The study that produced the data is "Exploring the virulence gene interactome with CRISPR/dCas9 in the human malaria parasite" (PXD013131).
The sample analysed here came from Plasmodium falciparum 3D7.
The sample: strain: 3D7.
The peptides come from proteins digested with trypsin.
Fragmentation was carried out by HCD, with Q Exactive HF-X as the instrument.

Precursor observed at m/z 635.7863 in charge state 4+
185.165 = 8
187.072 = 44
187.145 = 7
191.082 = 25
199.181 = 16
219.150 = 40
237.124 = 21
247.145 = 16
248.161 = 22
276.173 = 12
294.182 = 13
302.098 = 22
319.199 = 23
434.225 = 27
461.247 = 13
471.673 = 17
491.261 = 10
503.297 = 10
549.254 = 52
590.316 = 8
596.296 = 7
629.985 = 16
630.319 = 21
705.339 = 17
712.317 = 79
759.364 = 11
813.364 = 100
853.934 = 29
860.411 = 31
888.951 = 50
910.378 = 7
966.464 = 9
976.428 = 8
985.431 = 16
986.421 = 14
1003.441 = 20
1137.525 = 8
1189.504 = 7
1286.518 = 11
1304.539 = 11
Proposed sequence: VFKQYANDNGVDGEW[Trp->Kynurenin]TYDDATK
Conf.: 90%
Lower-ranked matches: n/a
Elemental formula: C111H158N28O41; Error: +0.9 ppm; Explained intensity: 63%; Taxon: Streptococcus sp.; Order not shown by the fragments: V1-F2, K3-Q4, Y5-D8, N9-G10, G13-E14, T21-K22
Fragment assignments:
* 248.161 = y(2)+
* 319.199 = y(3)+
* 434.225 = y(4)+
* 549.254 = y(5)+
* 712.317 = y(6)+
* 813.364 = y(7)+
* 1003.441 = y(8)+
* 1189.504 = y(10)+
* 1304.539 = y(11)+
* 247.145 = b(2)+
* 503.297 = b(4)+
* 966.464 = b(8)+
* 1137.525 = b(10)+
* 985.431 = y(8)-H2O+
* 986.421 = y(8)-NH3+
* 1286.518 = y(11)-H2O+
* 219.150 = a(2)+
* 187.072 = internal GE
* 276.173 = internal FK
* 302.098 = internal DGE
* 491.261 = internal KQYA